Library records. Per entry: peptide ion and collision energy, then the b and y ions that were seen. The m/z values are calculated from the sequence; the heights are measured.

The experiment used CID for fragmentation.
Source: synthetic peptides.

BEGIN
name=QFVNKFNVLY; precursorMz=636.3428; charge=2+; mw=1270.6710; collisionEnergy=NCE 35
          mz    Intensity   assignment
     182.081            6           y1
     276.134            5           b2
     295.165           22           y2
     375.203            6           b3
     394.234            4           y3
     439.730            2         b7²⁺
     449.245            2         y7²⁺
     489.246           52           b4
     498.779            4         y8²⁺
     508.277            4           y4
     545.806          100         b9²⁺
     572.313            1         y9²⁺
     617.341            8           b5
     655.345            3           y5
     764.409            2           b6
     783.440            4           y6
     878.452            2           b7
     897.483            9           y7
     977.520           22           b8
     996.551           11           y8
    1090.604           12           b9
END

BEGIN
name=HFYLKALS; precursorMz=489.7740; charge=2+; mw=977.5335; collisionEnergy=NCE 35
          mz    Intensity   assignment
     219.134            6           y2
     285.135           54           b2
     345.192            3         b5²⁺
     380.711           12         b6²⁺
     418.266            6           y4
     437.253          100         b7²⁺
     448.198           10           b3
     531.350            8           y5
     561.282           23           b4
     689.377           22           b5
     694.413           50           y6
     760.414            9           b6
     841.482           23           y7
     873.498            2           b7
END

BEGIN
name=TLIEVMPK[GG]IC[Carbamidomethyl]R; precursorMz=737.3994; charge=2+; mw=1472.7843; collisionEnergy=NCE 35
          mz    Intensity   assignment
     215.139            3           b2
     328.223            4           b3
     335.150            5           y2
     394.216            6         y5²⁺
     448.234            5           y3
     457.266           11           b4
     459.736            4         y6²⁺
     509.270            5         y7²⁺
     513.786            1         b8²⁺
     556.334           21           b5
     570.328            2         b9²⁺
     573.792           22         y8²⁺
     630.334           38         y9²⁺
     650.344            4        b10²⁺
     687.375           34           b6
     690.372            5           y4
     784.427            1           b7
     787.424          100           y5
     918.465           62           y6
    1017.533           21           y7
    1026.565            3           b8
    1139.649            3           b9
    1146.576           16           y8
    1259.660            4           y9
    1299.680            3          b10
END

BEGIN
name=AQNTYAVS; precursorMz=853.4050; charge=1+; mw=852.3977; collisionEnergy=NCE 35
          mz    Intensity   assignment
     314.146            2           b3
     415.194            3           b4
     578.257           15           b5
     649.294           22           b6
     654.309            2           y6
     748.362          100           b7
END

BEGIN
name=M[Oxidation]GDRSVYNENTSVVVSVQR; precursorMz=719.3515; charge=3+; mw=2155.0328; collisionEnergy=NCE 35
          mz    Intensity   assignment
     303.178            6           y2
     344.211            1         y6²⁺
     393.745            1         y7²⁺
     402.246           16           y3
     470.203            2         b8²⁺
     476.192            1           b4
     487.785            2         y9²⁺
     489.278           52           y4
     534.724            6         b9²⁺
     544.807            2        y10²⁺
     563.224            2           b5
     588.346           45           y5
     591.746           15        b10²⁺
     609.328            2        y11²⁺
     642.270           46        b11²⁺
     662.293           11           b6
     666.349            4        y12²⁺
     685.786           25        b12²⁺
     687.415          100           y6
     735.320           20        b13²⁺
     747.881            2        y13²⁺
     784.854           55        b14²⁺
     786.483           26           y7
     797.415            2        y14²⁺
     825.356           29           b7
     834.388           50        b15²⁺
     840.931            2        y15²⁺
     873.515           23           y8
     877.904           28        b16²⁺
     918.982           13        y16²⁺
     927.439            2        b17²⁺
     939.399            6           b8
     974.563            8           y9
     976.495            1        y17²⁺
     991.468           11        b18²⁺
    1005.006            2        y18²⁺
    1068.442            6           b9
    1088.606            3          y10
    1182.484            2          b10
END

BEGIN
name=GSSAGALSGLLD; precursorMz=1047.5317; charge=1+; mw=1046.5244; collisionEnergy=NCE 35
          mz    Intensity   assignment
     431.188            1           b6
     504.266            5           y5
     544.273           10           b7
     617.350           13           y6
     631.305           10           b8
     688.388           18           y7
     745.409            8           y8
     801.410           70          b10
     816.446            5           y9
     903.478            8          y10
     914.494          100          b11
     990.510            3          y11
END

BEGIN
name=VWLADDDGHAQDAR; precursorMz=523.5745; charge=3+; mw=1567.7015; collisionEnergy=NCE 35
          mz    Intensity   assignment
     175.119            1           y1
     246.156            9           y2
     286.155           28           b2
     377.683            2         y7²⁺
     399.239            8           b3
     435.197           16         y8²⁺
     470.276            4           b4
     489.242            1           y4
     492.710            4         y9²⁺
     505.222            5         b9²⁺
     550.224           11        y10²⁺
     560.279            1           y5
     585.303           35           b5
     642.284          100        y12²⁺
     662.284           12        b12²⁺
     735.324           10        y13²⁺
END

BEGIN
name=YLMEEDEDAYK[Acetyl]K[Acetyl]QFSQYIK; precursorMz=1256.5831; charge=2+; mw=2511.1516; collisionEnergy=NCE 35
          mz    Intensity   assignment
     423.260            8           y3
     537.238            2           b4
     551.319            6           y4
     638.351           29           y5
     666.280            3           b5
     781.307            7           b6
     785.419           35           y6
     801.912            2        y12²⁺
     864.377            1        b13²⁺
     866.433            2        y13²⁺
     910.350            6           b7
     913.478           60           y7
     923.947            1        y14²⁺
     937.911            5        b14²⁺
     981.427            2        b15²⁺
    1025.377           14           b8
    1045.457            3        b16²⁺
    1052.989            4        y16²⁺
    1083.583          100           y8
    1096.414           20           b9
    1118.509           16        y17²⁺
    1126.988            9        b17²⁺
    1175.051            4        y18²⁺
    1183.530            5        b18²⁺
    1259.477            4          b10
    1416.752           57          y10
    1429.583           26          b11
    1487.789           30          y11
    1599.688           27          b12
    1602.816           24          y12
    1727.747           14          b13
    1731.859           10          y13
    1846.886           12          y14
    1874.815           10          b14
    1961.847            4          b15
    1975.928            5          y15
END

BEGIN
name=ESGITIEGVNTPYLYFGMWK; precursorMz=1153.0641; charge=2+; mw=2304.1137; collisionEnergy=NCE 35
          mz    Intensity   assignment
     333.192            3           y2
     387.187            1           b4
     464.233            2           y3
     488.235            2           b5
     521.254           13           y4
     601.319            7           b6
     653.320            2        y10²⁺
     668.323           22           y5
     710.342            1        y11²⁺
     730.362            6           b7
     759.876            2        y12²⁺
     787.383            4           b8
     788.387            3        y13²⁺
     831.386           32           y6
     852.908            2        y14²⁺
     886.452           16           b9
     909.450            3        y15²⁺
     944.470           32           y7
     959.974            7        y16²⁺
    1000.495           10          b10
    1016.516            5        y17²⁺
    1045.027            3        y18²⁺
    1088.543            5        y19²⁺
    1101.542           23          b11
    1107.533            5           y8
    1204.586          100           y9
    1305.634           40          y10
    1361.658            5          b13
    1419.677           93          y11
    1474.742            8          b14
    1518.745           16          y12
    1575.766           61          y13
    1637.806            7          b15
    1704.809           46          y14
    1784.874            4          b16
    1817.893           10          y15
    1841.896            2          b17
    1918.941            7          y16
    1972.936            6          b18
END

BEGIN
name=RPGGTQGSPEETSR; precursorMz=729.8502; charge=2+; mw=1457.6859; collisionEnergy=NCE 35
          mz    Intensity   assignment
     254.161           29           b2
     262.151            2           y2
     311.183            2           b3
     327.670            2         b7²⁺
     363.199           47           y3
     403.188            4         y7²⁺
     469.252            8           b5
     492.241           88           y4
     548.755            2        b11²⁺
     597.310           20           b6
     599.278            2        b12²⁺
     621.284           19           y5
     642.794           10        b13²⁺
     651.800           51        y13²⁺
     654.332           14           b7
     718.337           31           y6
     741.364           50           b8
     805.369           11           y7
     838.417            6           b9
     862.390           24           y8
     967.459          100          b10
     990.449           11           y9
    1091.496            6          y10
    1096.502           91          b11
    1148.518           23          y11
    1197.549           24          b12
    1205.539           52          y12
    1284.582           44          b13
    1302.592           77          y13
END

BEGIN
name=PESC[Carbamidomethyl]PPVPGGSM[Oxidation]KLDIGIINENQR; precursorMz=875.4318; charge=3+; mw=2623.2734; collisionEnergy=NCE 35
          mz    Intensity   assignment
     314.135            3           b3
     387.199            1         y6²⁺
     417.220            4           y3
     474.165           13           b4
     546.263            2           y4
     571.218            3           b5
     660.306           11           y5
     668.271            2           b6
     670.802            2        b13²⁺
     706.896            2        y12²⁺
     727.344            4        b14²⁺
     767.339           37           b7
     773.390           15           y6
     780.414            1        y13²⁺
     784.858           19        b15²⁺
     823.930            2        y14²⁺
     841.400            8        b16²⁺
     852.441            5        y15²⁺
     864.392            5           b8
     886.474            5           y7
     921.413            7           b9
     926.453            4        b18²⁺
     929.478           86        y17²⁺
     943.496           26           y8
     978.435            2          b10
     982.995            4        b19²⁺
    1027.539           14        y19²⁺
    1040.016            2        b20²⁺
    1056.580           17           y9
    1065.467            1          b11
    1076.065          100        y20²⁺
    1104.537            2        b21²⁺
    1156.080            2        y21²⁺
    1161.559            1        b22²⁺
    1171.607            8          y10
    1199.596           29        y22²⁺
    1225.588            2        b23²⁺
    1264.118            2        y23²⁺
    1284.691            3          y11
END

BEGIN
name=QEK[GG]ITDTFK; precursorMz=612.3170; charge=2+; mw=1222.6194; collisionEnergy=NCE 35
          mz    Intensity   assignment
     258.108            4           b2
     294.181           20           y2
     357.693            1         b5²⁺
     395.229          100           y3
     483.766           67         y7²⁺
     500.246           11           b3
     510.256           41           y4
     539.264           13         b8²⁺
     548.288           17         y8²⁺
     611.304            2           y5
     714.378            2           b5
     724.388           85           y6
     829.405           10           b6
     930.453            2           b7
     966.525           16           y7
    1077.521            5           b8
    1095.568            1           y8
END

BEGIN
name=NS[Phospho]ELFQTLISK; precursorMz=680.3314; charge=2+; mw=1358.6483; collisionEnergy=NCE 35
          mz    Intensity   assignment
     234.145           20           y2
     282.049            4           b2
     345.213            2         y6²⁺
     347.229           16           y3
     411.091            5           b3
     460.313           11           y4
     475.289            2         y8²⁺
     524.175           13           b4
     539.811            5         y9²⁺
     561.361           20           y5
     623.310           39        y10²⁺
     671.244          100           b5
     689.419           17           y6
     799.302            8           b6
     836.488           42           y7
     900.350            4           b7
     949.572           13           y8
    1013.434            2           b8
    1078.614            6           y9
    1126.518            7           b9
    1213.550            3          b10
END

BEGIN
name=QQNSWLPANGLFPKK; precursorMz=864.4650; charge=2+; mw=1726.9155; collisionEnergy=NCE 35
          mz    Intensity   assignment
     371.167            2           b3
     372.261           12           y3
     486.287            2         y9²⁺
     519.329           10           y4
     542.829            5        y10²⁺
     635.869            5        y11²⁺
     644.279            7           b5
     679.385            5        y12²⁺
     689.434           12           y6
     736.406           17        y13²⁺
     757.363           17           b6
     800.436           36        y14²⁺
     803.477           10           y7
     971.567          100           y9
    1039.496            2           b9
    1084.651           31          y10
    1096.517            5          b10
    1209.601            5          b11
    1270.731            7          y11
    1356.670            5          b12
    1357.763            5          y12
    1471.806            5          y13
    1581.817            5          b14
END